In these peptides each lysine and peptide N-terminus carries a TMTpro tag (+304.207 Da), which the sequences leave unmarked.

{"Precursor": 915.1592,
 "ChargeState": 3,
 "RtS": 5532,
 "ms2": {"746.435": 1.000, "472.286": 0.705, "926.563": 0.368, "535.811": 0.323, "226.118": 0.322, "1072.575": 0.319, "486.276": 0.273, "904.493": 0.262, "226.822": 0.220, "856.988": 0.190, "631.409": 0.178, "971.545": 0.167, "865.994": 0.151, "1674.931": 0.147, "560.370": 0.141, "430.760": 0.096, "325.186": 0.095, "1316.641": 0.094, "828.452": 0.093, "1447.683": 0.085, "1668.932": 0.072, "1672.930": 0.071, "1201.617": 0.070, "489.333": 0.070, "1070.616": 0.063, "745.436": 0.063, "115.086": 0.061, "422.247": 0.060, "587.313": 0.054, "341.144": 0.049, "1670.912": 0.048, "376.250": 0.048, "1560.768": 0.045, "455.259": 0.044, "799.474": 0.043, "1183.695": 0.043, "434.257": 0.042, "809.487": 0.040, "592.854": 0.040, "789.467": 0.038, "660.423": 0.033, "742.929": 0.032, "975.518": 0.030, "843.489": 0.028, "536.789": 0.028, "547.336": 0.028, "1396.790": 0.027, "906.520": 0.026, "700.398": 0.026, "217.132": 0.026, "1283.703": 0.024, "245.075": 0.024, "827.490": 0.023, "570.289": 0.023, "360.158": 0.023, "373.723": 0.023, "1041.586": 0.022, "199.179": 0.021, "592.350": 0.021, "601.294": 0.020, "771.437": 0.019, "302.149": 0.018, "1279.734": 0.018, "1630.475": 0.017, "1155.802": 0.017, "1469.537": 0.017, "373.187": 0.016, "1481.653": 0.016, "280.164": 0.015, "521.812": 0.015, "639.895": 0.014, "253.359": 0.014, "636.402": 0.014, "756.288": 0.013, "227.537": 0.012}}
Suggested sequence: ALAADPQVLLMDEPFGALDPVTR
Confidence: 99%
Modifications: only the fixed ones | Theoretical neutral mass: 2742.4587 Da | Precursor error: -1.1 ppm | Backbone bonds with an ion: 19 of 22 | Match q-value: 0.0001
Annotation: {"internal-PQ": 226.118, "internal-DE": 245.075, "internal-PFG": 302.149, "internal-PQV": 325.186, "internal-DPQ": 341.144, "internal-LMD": 360.158, "internal-PFGA": 373.187, "b1": 376.250, "y4-17": 455.259, "y4": 472.286, "b2": 489.333, "y10(2+)": 536.789, "b3": 560.370, "y5-17": 570.289, "y5": 587.313, "internal-PFGALD": 601.294, "b4": 631.409, "y6": 700.398, "b5": 746.435, "y7": 771.437, "y8": 828.452, "b6": 843.489, "b7": 971.545, "y9": 975.518, "b8": 1070.616, "y10": 1072.575, "b9": 1183.695, "y11": 1201.617, "y12": 1316.641, "y13": 1447.683, "y14": 1560.768}

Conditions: The enzyme used for digestion was trypsin. Spectra were acquired on Orbitrap Fusion Lumos.